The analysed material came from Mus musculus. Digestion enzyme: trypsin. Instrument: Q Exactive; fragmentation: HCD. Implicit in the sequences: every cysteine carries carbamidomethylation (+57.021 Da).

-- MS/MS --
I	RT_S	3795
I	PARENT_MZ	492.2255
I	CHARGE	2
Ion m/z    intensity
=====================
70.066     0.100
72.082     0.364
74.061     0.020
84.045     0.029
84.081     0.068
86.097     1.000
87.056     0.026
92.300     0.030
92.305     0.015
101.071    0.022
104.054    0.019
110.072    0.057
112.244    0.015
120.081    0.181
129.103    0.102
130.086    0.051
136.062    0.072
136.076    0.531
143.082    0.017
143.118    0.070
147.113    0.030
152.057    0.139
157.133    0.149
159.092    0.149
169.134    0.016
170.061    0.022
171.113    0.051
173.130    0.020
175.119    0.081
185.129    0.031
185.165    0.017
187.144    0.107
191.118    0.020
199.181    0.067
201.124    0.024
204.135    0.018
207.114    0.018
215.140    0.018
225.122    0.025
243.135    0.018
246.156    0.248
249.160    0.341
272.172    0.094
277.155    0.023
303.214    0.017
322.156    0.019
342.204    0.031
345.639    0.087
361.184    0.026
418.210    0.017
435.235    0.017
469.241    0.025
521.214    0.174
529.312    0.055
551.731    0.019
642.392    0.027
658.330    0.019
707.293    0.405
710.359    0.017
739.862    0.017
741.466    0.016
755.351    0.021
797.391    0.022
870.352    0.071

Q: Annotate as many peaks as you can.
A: Imm-L/I = 86.097; Imm-Y = 136.076; Imm-W = 159.092; y1 = 175.119; y2 = 246.156; a2 = 249.160; b2 = 277.155; y5-NH3++ = 345.639; y3 = 361.184; a3 = 435.235; y4 = 521.214; y5 = 707.293; y6 = 870.352

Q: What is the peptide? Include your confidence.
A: LYWCDAR
Chance of being right: 99%
Other candidates: n/a

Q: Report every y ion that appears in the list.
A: y1, y2, y3, y4, y5 and y6.

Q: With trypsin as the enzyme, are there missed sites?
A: None present.

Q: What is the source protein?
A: Low-density lipoprotein receptor-related protein 1B (Lrp1b, Q9JI18), residues 2054 to 2060; number of other genes with the same peptide: 1.

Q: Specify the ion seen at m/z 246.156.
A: m/z 246.156 is assigned as y2, that is, the last 2 residues (AR), charge 1+.